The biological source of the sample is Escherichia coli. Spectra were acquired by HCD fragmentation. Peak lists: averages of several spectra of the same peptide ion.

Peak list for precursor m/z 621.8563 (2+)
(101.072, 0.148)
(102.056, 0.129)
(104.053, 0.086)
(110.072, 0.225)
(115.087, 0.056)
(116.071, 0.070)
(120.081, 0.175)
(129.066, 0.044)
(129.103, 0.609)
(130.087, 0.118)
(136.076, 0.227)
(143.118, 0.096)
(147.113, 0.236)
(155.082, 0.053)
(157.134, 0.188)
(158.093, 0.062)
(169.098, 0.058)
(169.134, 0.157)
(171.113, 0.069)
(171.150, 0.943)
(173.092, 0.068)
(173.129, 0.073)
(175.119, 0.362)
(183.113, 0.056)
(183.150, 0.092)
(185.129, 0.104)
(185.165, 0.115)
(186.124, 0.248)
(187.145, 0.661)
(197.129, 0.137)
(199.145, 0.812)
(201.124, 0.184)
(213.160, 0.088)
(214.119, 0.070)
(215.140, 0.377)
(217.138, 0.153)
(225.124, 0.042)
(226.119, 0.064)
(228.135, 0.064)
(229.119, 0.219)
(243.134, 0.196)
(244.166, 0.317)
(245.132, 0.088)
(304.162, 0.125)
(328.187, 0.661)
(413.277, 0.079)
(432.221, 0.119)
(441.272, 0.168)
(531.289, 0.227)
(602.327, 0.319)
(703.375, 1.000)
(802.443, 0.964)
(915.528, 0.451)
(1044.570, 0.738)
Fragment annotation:
immonium Q: 101.072
immonium E: 102.056
internal AV-CO: 143.118
internal TA-H2O: 155.082
y1-NH3: 158.093
internal AV: 171.113
a2: 171.150
internal TA: 173.092
internal VT-CO: 173.129
y1: 175.119
internal VT-H2O: 183.113
internal IV-CO: 185.165
b2: 199.145
internal VT: 201.124
internal IV: 213.160
internal EI-CO: 215.140
internal EI-H2O: 225.124
internal VQ: 228.135
internal VE: 229.119
internal EI: 243.134
y2: 304.162
b3: 328.187
a4: 413.277
y3: 432.221
b4: 441.272
y4: 531.289
y5: 602.327
y6: 703.375
y7: 802.443
y8: 915.528
y9: 1044.570
Possible sequences:
#1 VVEIVTAVQER [high]
Matched intensity: 68%
Order not fixed by the main ion series: none